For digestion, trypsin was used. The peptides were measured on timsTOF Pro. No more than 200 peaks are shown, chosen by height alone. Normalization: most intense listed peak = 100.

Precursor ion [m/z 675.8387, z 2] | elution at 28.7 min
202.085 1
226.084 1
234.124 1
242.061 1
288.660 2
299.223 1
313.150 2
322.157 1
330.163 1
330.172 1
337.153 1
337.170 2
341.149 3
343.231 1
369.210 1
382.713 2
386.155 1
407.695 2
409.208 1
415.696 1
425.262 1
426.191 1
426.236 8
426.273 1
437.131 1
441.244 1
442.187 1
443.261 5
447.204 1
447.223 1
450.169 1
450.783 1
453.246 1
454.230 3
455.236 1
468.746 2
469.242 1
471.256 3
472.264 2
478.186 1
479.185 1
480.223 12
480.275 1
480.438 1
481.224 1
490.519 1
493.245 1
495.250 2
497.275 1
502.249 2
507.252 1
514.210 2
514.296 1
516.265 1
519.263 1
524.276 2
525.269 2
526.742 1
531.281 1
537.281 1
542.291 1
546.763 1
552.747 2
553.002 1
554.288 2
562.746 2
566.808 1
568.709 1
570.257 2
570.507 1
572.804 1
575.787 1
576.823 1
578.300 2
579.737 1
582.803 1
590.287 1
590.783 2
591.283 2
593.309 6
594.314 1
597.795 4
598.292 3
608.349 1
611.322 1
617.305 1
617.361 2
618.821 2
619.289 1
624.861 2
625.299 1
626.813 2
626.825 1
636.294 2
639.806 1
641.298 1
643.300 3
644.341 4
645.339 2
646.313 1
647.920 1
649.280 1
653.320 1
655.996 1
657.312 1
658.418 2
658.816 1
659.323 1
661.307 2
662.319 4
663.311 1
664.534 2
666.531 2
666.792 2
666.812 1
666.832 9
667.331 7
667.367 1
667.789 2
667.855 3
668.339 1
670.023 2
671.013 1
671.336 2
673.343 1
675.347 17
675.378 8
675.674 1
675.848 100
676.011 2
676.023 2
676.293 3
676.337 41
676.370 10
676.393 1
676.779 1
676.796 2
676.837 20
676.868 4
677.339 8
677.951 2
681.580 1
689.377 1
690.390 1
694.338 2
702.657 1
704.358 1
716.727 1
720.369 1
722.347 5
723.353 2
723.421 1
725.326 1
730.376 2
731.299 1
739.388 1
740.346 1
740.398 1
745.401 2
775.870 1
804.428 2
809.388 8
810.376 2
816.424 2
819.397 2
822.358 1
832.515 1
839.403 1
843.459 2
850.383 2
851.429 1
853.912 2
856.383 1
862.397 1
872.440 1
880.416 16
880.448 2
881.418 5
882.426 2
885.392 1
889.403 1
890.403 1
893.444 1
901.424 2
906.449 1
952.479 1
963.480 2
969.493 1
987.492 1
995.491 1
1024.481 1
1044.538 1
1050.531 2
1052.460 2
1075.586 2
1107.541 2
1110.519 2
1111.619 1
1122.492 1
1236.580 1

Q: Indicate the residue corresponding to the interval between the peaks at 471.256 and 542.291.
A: The separation is 71.035, consistent with alanine (A) at residue mass 71.037.

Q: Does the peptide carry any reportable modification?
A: Reportable modification: yes; oxidation on M12.

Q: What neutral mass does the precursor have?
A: The calculation (m/z − 1.00728) × 2 returns 1349.663 Da.

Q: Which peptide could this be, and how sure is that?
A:
* VGSNIASEIGTM[Oxidation]R | 0.99

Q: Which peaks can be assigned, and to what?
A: 322.157 [y2], 480.223 [y4], 593.309 [y5], 722.347 [y6], 809.388 [y7], 880.416 [y8], 1107.541 [y10], 597.795 [y11 2+], 471.256 [b5], 542.291 [b6], 816.424 [y8-CH4SO], 862.397 [y8-H2O], 617.305 [y12-H2O 2+], 341.149 [b4-NH3], 453.246 [b5-H2O], 454.230 [b5-NH3], 524.276 [b6-H2O], 525.269 [b6-NH3], 611.322 [b7-H2O], 740.346 [b8-H2O], 443.261 [a5], 514.296 [a6], 666.832 [precursor-H2O 2+], 330.163 [int(SEI)], 455.236 [b5-NH3 isotope], 472.264 [b5 isotope], 481.224 [y4 isotope], 594.314 [y5 isotope], 598.292 [y11 2+ isotope], 667.331 [precursor-H2O 2+ isotope], 723.353 [y6 isotope], 881.418 [y8 isotope], 882.426 [y8 2nd isotope]

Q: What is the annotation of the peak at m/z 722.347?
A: m/z 722.347 is labelled y6, which refers to the last 6 residues (EIGTMR), charge 1+.

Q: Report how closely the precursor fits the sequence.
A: Expected m/z 675.8377; deviation +1.4 ppm.

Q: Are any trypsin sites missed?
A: None present.